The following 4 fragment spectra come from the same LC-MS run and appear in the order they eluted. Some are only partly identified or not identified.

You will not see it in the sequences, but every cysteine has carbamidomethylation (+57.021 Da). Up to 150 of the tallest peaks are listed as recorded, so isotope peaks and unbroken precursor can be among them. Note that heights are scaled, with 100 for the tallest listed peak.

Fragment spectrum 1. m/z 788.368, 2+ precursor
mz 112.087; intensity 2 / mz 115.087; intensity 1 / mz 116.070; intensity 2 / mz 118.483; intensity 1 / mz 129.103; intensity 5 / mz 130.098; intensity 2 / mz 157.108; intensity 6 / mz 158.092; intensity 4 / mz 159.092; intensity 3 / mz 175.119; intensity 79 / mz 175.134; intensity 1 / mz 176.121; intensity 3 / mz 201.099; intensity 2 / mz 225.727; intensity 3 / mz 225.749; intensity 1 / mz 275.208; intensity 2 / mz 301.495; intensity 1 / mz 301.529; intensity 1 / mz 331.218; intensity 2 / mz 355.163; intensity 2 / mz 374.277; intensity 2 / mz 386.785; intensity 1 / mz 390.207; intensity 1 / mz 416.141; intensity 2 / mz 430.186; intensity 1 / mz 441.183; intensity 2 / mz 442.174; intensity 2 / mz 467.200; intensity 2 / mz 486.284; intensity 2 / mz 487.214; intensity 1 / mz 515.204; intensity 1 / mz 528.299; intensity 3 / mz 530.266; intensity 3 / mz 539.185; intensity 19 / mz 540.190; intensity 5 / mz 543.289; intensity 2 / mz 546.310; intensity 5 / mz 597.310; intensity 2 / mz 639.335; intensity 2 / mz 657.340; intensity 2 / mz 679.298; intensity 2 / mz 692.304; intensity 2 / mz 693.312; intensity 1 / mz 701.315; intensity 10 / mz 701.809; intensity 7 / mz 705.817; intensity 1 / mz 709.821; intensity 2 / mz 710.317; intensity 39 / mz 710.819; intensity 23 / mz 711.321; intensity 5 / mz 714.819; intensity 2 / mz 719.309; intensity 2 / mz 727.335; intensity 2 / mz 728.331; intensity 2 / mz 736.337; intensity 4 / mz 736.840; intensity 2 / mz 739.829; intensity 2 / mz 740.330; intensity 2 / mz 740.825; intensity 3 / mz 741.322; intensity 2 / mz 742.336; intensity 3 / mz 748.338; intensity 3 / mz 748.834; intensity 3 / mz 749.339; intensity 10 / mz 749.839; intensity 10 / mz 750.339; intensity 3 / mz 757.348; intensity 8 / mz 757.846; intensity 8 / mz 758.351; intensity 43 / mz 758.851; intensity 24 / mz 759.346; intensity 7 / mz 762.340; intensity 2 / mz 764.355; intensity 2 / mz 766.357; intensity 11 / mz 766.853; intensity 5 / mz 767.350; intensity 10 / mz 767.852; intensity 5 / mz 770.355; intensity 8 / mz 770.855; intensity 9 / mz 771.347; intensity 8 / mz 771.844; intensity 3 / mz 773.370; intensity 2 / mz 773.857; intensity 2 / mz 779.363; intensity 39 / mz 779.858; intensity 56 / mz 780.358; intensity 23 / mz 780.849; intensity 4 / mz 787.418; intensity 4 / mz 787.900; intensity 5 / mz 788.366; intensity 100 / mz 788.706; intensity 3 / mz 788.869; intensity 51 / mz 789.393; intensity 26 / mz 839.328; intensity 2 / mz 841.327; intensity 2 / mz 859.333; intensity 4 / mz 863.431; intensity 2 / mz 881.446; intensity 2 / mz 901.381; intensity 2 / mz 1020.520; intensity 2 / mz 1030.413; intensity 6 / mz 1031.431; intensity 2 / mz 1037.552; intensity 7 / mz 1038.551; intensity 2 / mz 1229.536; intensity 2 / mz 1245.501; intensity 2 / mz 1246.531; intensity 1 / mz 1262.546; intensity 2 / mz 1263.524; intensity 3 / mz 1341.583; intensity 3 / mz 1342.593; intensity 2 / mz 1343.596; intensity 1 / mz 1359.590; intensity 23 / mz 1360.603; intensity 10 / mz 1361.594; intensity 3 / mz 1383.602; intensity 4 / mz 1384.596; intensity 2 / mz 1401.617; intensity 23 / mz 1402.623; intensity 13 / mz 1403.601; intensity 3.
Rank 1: unknown

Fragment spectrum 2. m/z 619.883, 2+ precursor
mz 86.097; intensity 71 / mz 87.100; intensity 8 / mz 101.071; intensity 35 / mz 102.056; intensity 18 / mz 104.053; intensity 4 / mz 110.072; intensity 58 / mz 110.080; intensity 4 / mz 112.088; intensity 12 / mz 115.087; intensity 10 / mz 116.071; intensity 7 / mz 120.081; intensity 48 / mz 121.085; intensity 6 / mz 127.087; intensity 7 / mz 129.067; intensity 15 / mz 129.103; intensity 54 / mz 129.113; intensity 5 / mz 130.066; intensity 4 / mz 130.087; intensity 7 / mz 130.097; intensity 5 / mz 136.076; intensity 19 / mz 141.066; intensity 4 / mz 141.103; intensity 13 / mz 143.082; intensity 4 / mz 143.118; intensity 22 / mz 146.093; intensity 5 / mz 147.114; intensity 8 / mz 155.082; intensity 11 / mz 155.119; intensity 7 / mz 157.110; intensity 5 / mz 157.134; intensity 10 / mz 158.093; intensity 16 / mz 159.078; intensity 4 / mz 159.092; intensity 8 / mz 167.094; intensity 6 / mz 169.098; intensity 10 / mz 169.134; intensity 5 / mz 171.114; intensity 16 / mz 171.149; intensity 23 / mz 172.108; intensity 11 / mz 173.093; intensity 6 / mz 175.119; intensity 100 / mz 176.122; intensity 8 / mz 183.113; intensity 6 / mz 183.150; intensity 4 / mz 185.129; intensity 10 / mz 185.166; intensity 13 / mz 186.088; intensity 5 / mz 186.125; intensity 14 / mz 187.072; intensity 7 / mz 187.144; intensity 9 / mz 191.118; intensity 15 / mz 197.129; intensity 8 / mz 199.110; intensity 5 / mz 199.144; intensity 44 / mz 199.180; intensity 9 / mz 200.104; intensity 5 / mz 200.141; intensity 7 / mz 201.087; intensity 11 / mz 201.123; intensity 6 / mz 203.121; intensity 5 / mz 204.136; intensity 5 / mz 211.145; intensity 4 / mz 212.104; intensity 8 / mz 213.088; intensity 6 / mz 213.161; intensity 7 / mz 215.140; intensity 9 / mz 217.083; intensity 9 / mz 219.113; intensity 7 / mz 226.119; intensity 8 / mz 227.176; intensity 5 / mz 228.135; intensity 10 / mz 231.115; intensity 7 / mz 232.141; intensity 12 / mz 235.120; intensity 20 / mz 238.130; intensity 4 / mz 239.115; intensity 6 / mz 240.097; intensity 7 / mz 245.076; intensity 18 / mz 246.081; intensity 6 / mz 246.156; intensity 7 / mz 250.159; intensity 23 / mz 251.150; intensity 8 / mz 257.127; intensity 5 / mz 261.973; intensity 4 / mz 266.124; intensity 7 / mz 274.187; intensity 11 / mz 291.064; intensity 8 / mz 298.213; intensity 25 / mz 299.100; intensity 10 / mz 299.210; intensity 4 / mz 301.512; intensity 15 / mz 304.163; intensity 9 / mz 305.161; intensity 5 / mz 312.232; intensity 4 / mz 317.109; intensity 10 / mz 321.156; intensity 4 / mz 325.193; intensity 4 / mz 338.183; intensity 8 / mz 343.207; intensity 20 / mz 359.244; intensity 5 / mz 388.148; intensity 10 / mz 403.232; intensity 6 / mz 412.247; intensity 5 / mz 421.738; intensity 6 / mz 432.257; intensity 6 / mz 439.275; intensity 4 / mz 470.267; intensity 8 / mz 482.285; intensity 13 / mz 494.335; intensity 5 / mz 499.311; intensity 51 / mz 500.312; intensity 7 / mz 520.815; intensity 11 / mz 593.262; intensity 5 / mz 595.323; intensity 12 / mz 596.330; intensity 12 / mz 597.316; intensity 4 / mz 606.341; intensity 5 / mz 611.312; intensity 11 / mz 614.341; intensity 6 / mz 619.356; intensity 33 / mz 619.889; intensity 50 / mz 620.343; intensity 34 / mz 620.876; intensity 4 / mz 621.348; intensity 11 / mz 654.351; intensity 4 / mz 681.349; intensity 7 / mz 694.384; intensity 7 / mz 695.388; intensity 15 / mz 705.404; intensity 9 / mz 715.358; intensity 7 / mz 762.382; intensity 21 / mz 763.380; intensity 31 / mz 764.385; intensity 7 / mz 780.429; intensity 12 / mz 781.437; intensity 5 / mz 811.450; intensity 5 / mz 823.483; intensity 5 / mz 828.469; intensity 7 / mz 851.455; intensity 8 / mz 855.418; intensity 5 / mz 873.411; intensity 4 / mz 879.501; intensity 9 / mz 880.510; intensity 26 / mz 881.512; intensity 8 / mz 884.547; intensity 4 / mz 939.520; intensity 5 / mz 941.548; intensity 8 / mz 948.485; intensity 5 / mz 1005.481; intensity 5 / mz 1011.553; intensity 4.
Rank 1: VVVLTIDPARR (highly likely, 85%)
Elemental formula: C55H99N17O15; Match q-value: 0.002
Peak annotations: Imm-L/I = 86.097 | Imm-L/I iso1 = 87.100 | Imm-R-NH3 = 112.088 | Imm-R = 129.113 | y1-H2O = 157.110 | y1-NH3 = 158.093 | a2 = 171.149 | y1 = 175.119 | y1 iso1 = 176.122 | b2 = 199.144 | b3 = 298.213 | y4-NH3 = 482.285 | b5-H2O = 494.335 | y4 = 499.311 | y4 iso1 = 500.312 | y9^2 = 520.815 | y5-NH3 = 597.316 | y5 = 614.341 | y7-NH3 = 811.450 | y7 = 828.469 | y8 = 941.548

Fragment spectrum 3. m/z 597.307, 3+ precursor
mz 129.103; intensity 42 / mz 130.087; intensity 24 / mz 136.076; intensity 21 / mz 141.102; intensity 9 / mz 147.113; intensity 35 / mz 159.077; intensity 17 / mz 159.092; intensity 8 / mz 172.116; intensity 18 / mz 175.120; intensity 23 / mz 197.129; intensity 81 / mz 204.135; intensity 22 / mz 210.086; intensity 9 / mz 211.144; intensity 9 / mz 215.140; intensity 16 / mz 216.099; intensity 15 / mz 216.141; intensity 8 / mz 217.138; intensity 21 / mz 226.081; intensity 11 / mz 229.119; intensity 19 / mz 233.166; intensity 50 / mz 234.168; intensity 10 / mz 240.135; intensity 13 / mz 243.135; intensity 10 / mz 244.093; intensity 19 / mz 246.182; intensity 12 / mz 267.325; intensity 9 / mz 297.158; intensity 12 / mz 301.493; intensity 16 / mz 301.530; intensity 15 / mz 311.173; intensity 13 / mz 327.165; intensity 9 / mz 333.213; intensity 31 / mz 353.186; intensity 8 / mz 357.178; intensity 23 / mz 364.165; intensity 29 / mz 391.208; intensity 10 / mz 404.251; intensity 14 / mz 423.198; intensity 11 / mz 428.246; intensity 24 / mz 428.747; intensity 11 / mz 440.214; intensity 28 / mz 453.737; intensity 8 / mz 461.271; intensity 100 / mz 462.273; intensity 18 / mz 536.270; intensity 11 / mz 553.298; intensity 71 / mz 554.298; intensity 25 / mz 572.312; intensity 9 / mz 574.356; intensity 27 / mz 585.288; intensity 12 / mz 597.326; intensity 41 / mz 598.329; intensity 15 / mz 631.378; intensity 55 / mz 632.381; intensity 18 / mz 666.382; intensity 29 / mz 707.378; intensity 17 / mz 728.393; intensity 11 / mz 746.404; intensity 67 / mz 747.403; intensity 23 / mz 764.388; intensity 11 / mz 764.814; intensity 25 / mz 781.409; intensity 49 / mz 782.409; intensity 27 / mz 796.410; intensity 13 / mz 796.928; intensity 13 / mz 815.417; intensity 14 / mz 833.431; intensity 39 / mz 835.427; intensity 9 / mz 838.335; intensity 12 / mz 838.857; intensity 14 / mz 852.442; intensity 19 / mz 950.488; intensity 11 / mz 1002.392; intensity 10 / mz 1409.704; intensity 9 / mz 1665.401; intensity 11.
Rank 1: no reliable match

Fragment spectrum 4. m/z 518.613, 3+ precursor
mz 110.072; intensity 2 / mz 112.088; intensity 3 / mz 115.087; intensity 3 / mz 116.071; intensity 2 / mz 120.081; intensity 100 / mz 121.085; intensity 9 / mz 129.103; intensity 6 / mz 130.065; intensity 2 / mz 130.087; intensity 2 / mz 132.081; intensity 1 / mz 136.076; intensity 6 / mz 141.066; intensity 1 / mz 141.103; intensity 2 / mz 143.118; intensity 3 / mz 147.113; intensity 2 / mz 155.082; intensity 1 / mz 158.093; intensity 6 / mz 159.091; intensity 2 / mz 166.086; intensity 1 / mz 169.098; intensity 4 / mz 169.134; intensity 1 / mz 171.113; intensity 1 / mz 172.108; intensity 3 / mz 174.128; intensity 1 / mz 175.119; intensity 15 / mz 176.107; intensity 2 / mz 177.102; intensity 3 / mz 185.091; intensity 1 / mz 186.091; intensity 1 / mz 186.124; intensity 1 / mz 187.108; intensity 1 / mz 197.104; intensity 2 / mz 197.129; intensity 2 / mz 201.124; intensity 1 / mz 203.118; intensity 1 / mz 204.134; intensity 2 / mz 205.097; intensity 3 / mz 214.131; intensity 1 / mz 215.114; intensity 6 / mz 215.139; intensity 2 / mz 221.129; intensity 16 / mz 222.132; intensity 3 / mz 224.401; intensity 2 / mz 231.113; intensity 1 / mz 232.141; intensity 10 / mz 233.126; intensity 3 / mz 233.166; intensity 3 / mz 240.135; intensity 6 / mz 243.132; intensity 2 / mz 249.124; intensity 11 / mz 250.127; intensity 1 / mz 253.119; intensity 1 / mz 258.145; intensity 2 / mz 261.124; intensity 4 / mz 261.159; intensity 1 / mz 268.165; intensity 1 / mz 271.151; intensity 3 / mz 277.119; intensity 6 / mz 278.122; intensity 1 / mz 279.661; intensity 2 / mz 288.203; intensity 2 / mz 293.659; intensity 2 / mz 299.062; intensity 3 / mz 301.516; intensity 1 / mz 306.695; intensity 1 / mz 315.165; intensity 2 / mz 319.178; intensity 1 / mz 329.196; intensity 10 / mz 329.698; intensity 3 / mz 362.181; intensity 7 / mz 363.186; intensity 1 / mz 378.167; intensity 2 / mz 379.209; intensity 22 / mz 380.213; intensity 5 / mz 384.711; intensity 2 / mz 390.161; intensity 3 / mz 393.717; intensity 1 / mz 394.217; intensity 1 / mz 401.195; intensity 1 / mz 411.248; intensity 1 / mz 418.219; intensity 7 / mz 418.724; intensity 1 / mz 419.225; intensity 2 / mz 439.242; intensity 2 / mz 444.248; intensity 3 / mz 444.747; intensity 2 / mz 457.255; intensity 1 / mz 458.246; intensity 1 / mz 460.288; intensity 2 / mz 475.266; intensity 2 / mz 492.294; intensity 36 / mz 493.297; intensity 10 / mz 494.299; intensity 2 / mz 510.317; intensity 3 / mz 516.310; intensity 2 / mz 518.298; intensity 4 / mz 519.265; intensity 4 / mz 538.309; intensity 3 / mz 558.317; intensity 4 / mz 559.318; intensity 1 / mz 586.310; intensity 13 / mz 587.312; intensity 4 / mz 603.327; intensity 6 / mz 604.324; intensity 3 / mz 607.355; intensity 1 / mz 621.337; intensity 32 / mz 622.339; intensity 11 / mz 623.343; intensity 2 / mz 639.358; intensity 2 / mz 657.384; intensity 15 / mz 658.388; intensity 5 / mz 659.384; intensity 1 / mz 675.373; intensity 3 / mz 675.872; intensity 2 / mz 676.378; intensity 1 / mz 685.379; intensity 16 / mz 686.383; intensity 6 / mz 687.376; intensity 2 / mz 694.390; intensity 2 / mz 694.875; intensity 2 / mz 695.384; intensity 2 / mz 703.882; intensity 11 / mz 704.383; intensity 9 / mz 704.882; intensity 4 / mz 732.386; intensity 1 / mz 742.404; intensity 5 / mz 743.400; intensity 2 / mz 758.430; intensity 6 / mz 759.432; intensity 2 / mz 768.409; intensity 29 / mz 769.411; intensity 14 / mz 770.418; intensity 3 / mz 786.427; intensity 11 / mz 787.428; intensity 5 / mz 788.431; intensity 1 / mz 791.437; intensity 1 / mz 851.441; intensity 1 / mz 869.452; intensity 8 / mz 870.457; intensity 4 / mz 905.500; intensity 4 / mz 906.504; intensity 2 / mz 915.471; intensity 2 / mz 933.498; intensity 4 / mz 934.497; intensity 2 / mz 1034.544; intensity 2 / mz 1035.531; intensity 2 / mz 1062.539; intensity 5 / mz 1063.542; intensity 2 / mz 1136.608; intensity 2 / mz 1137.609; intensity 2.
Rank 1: unknown

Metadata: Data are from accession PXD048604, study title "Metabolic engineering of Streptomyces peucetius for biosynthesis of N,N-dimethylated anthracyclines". The sample was prepared from Streptomyces peucetius subsp. caesius. The digesting enzyme was trypsin. For these measurements the instrument was Q Exactive HF and fragmentation was done by HCD.